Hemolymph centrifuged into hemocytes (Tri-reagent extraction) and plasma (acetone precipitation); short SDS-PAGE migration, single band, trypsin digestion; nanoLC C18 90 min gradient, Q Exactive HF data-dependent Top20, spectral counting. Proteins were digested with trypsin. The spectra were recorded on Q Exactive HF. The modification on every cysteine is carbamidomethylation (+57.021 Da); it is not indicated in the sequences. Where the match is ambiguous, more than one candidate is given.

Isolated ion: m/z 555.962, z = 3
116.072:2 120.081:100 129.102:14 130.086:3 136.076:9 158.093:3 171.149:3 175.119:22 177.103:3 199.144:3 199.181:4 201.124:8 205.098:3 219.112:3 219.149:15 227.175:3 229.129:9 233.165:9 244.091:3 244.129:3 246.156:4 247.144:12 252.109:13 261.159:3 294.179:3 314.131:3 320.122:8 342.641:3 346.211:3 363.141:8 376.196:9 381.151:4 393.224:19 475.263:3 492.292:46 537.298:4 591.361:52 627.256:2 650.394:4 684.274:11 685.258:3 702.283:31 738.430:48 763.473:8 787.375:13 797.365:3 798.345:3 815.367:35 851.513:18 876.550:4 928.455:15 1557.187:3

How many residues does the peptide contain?
Residues: 14.

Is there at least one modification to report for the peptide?
No.

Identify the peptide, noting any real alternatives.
{"HNEYTGILFVVFAR": "very strong"}

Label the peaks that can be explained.
175.12 [y1], 246.16 [y2], 393.22 [y3], 492.29 [y4], 591.36 [y5], 738.43 [y6], 851.51 [y7], 252.11 [b2], 381.15 [b3], 702.28 [b6], 815.37 [b7], 928.46 [b8], 158.09 [y1-NH3], 229.13 [y2-NH3], 376.20 [y3-NH3], 475.26 [y4-NH3], 363.14 [b3-H2O], 627.26 [b5-H2O], 314.13 [b5-H2O 2+], 684.27 [b6-H2O], 685.26 [b6-NH3], 342.64 [b6-H2O 2+], 798.35 [b7-NH3], 787.38 [a7], 171.15 [int(VV-CO)], 199.14 [int(VV)], 199.18 [int(IL-CO)], 219.11 [int(FA)], 219.15 [int(FV-CO)], 227.18 [int(IL)], 233.17 [int(LF-CO)], 244.09 [int(NE)], 247.14 [int(FV)], 261.16 [int(LF)], 346.21 [int(FVV)], 120.08 [imm F], 136.08 [imm Y]

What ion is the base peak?
Identity of m/z 120.081: imm F - the immonium ion of phenylalanine.